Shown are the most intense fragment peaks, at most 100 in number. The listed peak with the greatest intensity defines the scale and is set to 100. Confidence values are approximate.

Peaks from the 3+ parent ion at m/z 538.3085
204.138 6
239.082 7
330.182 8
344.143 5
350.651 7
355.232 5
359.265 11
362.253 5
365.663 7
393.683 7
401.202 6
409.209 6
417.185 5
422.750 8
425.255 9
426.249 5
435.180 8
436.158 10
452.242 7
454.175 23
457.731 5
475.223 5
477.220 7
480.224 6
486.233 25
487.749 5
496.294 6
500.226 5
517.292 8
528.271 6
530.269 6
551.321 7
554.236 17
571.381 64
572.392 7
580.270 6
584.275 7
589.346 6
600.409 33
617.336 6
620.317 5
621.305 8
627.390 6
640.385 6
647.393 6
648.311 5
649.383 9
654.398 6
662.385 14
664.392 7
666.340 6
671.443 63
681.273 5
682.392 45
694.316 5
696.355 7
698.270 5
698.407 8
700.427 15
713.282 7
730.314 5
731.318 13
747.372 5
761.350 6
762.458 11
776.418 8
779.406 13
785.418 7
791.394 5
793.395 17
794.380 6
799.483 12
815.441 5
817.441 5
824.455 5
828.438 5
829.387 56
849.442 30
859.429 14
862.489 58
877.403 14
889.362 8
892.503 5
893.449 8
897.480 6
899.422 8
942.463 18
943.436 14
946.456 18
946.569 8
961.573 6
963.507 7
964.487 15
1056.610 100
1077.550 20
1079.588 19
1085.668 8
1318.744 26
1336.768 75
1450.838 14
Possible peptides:
1. YLGGHSDVIAGALIVK | 90%
Chemical formula: C74H121N19O21
Calculated mass: 1611.8984 Da
Precursor error: +3.2 ppm
Matched intensity: 23%
Backbone bonds with an ion: 7 of 15
Species: Flavobacterium johnsoniae
Order not fixed by the main ion series: Y1-L2, G3-H5, S6-D7, G11-L13, I14-K16
Peaks accounted for:
| m/z | ion |
|---|---|
| 355.232 | int. GALI |
| 359.265 | y3+ |
| 365.663 | b7++ |
| 600.409 | y6+ |
| 671.443 | y7+ |
| 730.314 | b7+ |
| 829.387 | b8+ |
| 942.463 | b9+ |
| 1085.668 | y11+ |
| 1318.744 | y14-H2O+ |
| 1336.768 | y14+ |

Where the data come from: The biological material was derived from Flavobacterium johnsoniae. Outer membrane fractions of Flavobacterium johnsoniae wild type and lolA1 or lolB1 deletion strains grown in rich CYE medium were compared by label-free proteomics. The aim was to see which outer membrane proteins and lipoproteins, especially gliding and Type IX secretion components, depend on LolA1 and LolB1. Digestion of the proteins employed trypsin. MS/MS acquired on timsTOF Pro.